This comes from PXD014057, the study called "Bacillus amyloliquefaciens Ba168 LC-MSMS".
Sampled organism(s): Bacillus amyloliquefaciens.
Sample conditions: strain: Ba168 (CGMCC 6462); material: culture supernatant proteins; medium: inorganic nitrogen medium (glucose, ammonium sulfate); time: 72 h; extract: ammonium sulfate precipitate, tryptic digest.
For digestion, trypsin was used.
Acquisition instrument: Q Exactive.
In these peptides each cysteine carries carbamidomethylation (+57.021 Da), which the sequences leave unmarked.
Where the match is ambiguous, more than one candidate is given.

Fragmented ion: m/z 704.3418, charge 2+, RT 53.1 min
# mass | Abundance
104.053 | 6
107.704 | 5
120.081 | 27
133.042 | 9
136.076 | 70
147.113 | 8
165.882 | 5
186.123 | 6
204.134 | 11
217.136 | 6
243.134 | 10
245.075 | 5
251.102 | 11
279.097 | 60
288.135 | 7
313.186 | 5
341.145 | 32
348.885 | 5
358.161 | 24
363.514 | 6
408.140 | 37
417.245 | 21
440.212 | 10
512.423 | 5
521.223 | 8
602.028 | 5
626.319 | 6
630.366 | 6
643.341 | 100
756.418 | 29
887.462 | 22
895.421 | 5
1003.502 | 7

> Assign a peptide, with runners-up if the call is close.
YDELMLPENVGK - 0.99

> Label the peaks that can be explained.
imm M 104.053; imm Y 136.076; y1 147.113; y2-H2O 186.123; y2 204.134; int(EL) 243.134; int(DE) 245.075; a2 251.102; b2 279.097; int(PEN) 341.145; int(DEL) 358.161; b3 408.140; y4 417.245; int(PENV) 440.212; b4 521.223; y6-NH3 626.319; y6 643.341; y7 756.418; y8 887.462

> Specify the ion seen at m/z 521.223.
The ion b4 accounts for m/z 521.223: the first 4 residues (YDEL), charge 1+.

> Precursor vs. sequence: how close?
The calculated m/z equals 704.3449; accordingly, the error equals -4.3 ppm.

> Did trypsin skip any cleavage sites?
None.

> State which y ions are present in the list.
y1, y2, y4, y6, y7 and y8.